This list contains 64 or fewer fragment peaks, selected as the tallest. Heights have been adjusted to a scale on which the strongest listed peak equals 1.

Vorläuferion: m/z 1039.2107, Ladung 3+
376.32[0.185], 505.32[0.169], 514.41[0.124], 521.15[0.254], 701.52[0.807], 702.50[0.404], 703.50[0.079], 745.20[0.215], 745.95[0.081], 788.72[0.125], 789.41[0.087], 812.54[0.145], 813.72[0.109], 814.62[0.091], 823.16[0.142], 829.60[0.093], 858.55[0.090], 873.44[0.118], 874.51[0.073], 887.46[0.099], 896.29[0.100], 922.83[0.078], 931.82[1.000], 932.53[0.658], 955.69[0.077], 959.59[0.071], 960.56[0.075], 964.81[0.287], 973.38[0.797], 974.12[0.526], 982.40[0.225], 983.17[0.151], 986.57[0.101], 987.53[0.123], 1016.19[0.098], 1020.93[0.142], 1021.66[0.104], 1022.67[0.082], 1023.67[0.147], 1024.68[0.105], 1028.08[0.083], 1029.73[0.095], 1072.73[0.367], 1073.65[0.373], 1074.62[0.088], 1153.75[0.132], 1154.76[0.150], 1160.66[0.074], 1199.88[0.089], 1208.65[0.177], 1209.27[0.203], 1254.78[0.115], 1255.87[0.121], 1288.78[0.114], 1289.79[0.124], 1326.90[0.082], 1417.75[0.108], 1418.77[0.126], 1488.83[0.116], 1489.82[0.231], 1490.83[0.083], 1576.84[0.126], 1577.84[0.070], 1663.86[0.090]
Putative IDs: {"[TMT6plex]-GQVSQETLSEEASSQATLPNQPVEK[TMT6plex]": 0.99}
Modifications: a TMT 6/10/11-plex tag on the N-terminus and a TMT 6/10/11-plex tag on K25
Elemental formula: C126[13C]8H221N33[15N]2O49
Precursor error: +0.5 ppm
Intensity explained: 53%
Cleavages seen: 16 of 24
Species: Homo sapiens
Ions assigned:
m/z 931.82: b16^2+
m/z 701.52: y4
m/z 973.38: b17-H2O^2+
m/z 702.50: y4 13C
m/z 1072.73: b8
m/z 521.15: y7^2+
m/z 982.40: b17^2+
m/z 745.20: b12^2+
m/z 376.32: y1
m/z 505.32: y2
m/z 1023.67: y7-NH3
m/z 812.54: y5-NH3
m/z 823.16: b14-H2O^2+
m/z 1153.75: y8
m/z 788.72: b13^2+
m/z 514.41: b3
m/z 1488.83: b12
m/z 1254.78: y9
m/z 1288.78: b10
m/z 1417.75: b11
m/z 1024.68: y7-NH3 13C
m/z 896.29: b15^2+
m/z 1029.73: b18-H2O^2+
m/z 829.60: y5
m/z 858.55: b6
m/z 959.59: b7

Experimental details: The sample comes from Homo sapiens. Sample conditions: run type: fraction series; strain: Jurkat; material: cells; health: T-cell acute lymphoblastic leukemia cell line; time: 4 hours; tmt channels: vehicle (DMSO) x3, ALV1 1 µM, ALV2 1 µM; fraction: 12. Digested with trypsin. The instrument was Orbitrap Fusion Lumos, and the fragmentation method was CID. MS2 resolution: low (0.5 m/z tolerance).